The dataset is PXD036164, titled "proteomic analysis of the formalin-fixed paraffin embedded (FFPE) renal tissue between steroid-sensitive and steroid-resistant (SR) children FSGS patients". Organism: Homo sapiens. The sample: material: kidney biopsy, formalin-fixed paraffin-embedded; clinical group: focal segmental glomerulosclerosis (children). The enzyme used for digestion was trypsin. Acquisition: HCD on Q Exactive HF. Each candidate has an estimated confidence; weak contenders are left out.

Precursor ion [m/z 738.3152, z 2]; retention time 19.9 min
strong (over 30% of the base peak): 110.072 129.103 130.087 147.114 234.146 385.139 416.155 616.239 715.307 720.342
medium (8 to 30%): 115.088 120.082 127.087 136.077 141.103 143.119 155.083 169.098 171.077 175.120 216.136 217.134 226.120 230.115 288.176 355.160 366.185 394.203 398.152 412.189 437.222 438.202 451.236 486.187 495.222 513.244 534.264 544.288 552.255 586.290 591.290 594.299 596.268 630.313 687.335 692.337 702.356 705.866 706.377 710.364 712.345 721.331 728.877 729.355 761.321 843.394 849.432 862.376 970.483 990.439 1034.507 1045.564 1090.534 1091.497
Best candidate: DYHAEVFQTC(triox)SK (90%)
Modifications: trioxidation on C10
Molecular formula: C62H90N16O24S
Precursor mass error: +8.4 ppm
Share of listed intensity explained: 53%
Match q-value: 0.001
Organism: Homo sapiens
Order not shown by the fragments: D1-H3
What each peak is: 147.114 is y1, 234.146 is y2, 385.139 is y3, 486.187 is y4, 761.321 is y6, 495.222 is y8^2, 416.155 is b3, 616.239 is b5, 715.307 is b6, 862.376 is b7, 990.439 is b8, 1091.497 is b9, 129.103 is y1-H2O, 130.087 is y1-NH3, 216.136 is y2-H2O, 398.152 is b3-H2O, 230.115 is internal QT, 110.072 is imm H, 120.082 is imm F, 136.077 is imm Y